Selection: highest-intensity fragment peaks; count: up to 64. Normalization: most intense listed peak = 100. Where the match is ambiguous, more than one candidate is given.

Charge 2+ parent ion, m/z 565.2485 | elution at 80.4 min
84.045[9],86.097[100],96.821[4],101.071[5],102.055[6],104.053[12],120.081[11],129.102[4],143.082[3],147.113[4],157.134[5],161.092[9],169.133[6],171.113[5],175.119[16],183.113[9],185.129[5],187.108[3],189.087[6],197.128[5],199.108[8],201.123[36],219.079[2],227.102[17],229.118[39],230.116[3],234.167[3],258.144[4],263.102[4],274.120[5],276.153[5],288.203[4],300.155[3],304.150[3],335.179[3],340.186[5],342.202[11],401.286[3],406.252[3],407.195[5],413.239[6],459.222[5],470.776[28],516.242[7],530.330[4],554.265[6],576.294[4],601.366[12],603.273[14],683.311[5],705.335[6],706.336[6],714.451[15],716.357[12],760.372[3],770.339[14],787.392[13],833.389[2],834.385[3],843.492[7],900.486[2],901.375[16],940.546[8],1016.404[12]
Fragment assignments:
147.113: y1 +K
276.153: y2 +E
407.195: y3 +M
554.265: y4 +F
683.311: y5 +E
770.339: y6 +S
901.375: y7 +M
1016.404: y8 +D
229.118: b2 +ID
129.102: y1-H2O
258.144: y2-H2O
201.123: a2
219.079: int MS
84.045: Imm-E-H2O
86.097: Imm-L/I
102.055: Imm-E
104.053: Imm-M
120.081: Imm-F
Peptide matches:
1) IDMSEFMEK 99%
Mods: none; Calculated monoisotopic mass: 1128.4831 Da; Precursor mass error: -0.6 ppm; Share of listed intensity explained: 48%; Bonds covered: 8 of 8; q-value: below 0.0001; Taxon: Escherichia coli; Measured neutral mass: 1128.482 Da
Probable second peptide in the scan: TSPELAELLR [z=2] - y1 175.119, b2 189.087, y2 288.203, y3 401.286, y4 530.330, y5 601.366, y6 714.451, y7 843.492, y8 940.546

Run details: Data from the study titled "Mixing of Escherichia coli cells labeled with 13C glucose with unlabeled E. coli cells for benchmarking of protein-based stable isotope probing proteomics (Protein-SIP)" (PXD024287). The sample analysed here came from Escherichia coli. Benchmark for protein-based stable isotope probing (Protein-SIP) algorithms. Escherichia coli was grown to near-complete labeling on M9 glucose in which 1% or 10% of the glucose was single-carbon (13C2) or fully labeled (13C1-6) 13C glucose, in triplicate cultures. Labeled cells were then mixed with unlabeled cells at fixed ratios (50% to 99% unlabeled) to test quantification of partial labeling. SDT lysis at 95 °C, FASP tryptic digestion; 400 ng peptides on a C18 precolumn and 50 cm PepMap C18 EASY-Spray column, 140 min gradient, Q Exactive Plus, MS1 resolution 70,000. The sample: strain: K-12; material: cell pellet; medium: M9 minimal medium with glucose. Digestion enzyme: trypsin. Instrument and fragmentation method: Q Exactive Plus, HCD.